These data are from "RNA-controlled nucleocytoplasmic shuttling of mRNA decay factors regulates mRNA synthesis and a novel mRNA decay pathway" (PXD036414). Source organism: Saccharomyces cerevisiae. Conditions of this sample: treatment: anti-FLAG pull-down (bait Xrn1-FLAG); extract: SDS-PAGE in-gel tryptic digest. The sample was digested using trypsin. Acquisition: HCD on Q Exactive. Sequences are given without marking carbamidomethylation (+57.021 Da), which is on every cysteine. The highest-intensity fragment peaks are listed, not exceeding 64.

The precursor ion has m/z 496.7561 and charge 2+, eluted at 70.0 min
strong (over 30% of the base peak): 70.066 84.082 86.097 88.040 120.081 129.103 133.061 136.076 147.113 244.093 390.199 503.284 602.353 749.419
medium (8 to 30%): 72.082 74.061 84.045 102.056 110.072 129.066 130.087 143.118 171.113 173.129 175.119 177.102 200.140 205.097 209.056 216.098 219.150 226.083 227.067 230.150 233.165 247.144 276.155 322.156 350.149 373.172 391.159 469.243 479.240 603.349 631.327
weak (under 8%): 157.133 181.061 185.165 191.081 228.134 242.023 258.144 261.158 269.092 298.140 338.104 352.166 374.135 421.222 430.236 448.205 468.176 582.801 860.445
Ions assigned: 147.113 y(1) +K; 276.155 y(2) +E; 390.199 y(3) +N; 503.284 y(4) +I; 602.353 y(5) +V; 749.419 y(6) +F; 244.093 b(2) +DQ; 391.159 b(3) +F; 129.103 y(1)-H2O; 130.087 y(1)-NH3; 258.144 y(2)-H2O; 373.172 y(3)-NH3; 860.445 y(7)-NH3; 430.236 y(7)-H2O(2+); 226.083 b(2)-H2O; 227.067 b(2)-NH3; 374.135 b(3)-NH3; 88.040 a(1); 216.098 a(2); 200.140 int. IN-CO; 219.150 int. FV-CO; 228.134 int. IN; 247.144 int. FV; 72.082 Imm-V; 84.045 Imm-E-H2O; 84.082 Imm-K-NH3; 86.097 Imm-L/I; 102.056 Imm-E; 120.081 Imm-F
Leading candidate: DQFVINEK
Reliability: very strong
Modified residues: none
Calculated monoisotopic mass: 991.4975 Da
Precursor mass error: +0.2 ppm
Bonds covered: 6 of 7
From protein: Endonuclease CUE2 (CUE2, P36075)
Protein positions: 77-84
Order not fixed by the main ion series: D1-Q2